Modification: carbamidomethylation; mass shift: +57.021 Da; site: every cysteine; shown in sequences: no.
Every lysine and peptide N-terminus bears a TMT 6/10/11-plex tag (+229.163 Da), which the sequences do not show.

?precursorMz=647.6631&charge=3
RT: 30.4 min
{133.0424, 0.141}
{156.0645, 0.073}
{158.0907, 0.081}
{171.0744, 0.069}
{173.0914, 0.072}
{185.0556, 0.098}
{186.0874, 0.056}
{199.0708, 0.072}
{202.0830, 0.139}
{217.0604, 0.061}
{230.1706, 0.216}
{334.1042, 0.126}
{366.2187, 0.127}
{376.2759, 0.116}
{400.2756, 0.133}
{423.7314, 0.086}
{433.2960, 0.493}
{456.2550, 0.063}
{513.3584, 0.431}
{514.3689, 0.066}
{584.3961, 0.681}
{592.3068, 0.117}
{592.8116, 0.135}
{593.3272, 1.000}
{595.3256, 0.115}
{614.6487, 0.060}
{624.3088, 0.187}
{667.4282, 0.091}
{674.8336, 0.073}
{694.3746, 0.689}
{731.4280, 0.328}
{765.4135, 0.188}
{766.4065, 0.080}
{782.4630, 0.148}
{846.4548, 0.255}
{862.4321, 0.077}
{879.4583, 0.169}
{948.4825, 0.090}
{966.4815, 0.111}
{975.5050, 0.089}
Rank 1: GILAM(+15.99)DESNATCGK
Conf.: confident
Next best: nothing close
PTMs: oxidation on M5
Formula: C74[13C]8H139N19[15N]2O28S2
Mass error: -3.8 ppm
Bonds covered: 12 of 13
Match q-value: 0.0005
Protein: fructose-bisphosphate aldolase (HaLaN_32453, A0A6A0AJL3)
Measured neutral mass: 1939.967 Da
Residues the ladder does not order: G1-I2
Peak assignments:
immonium C(cam) 133.0424
internal NA-CO 158.0907
internal AT 173.0914
internal NA 186.0874
internal SN 202.0830
intact tag 230.1706
internal AM(+15.99)D 334.1042
y1 376.2759
b2 400.2756
y2 433.2960
b3 513.3584
b4 584.3961
y3 593.3272
b5-CH4SO 667.4282
y4 694.3746
b5 731.4280
y5 765.4135
b6-CH4SO 782.4630
b6 846.4548
y6-NH3 862.4321
y6 879.4583
y7-H2O 948.4825
y7 966.4815
b7 975.5050

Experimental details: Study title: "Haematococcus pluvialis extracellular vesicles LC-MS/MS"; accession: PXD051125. Recorded for this sample: organism: Haematococcus pluvialis; material: extracellular vesicles from culture medium; treatment: high light (350 µmol/m2/s) and sodium acetate (45 mM) stress; extract: exosome protein extraction kit, tryptic peptides; method: TMT labelling, HPLC fractionation, LC-MS/MS. Digestion was done with trypsin.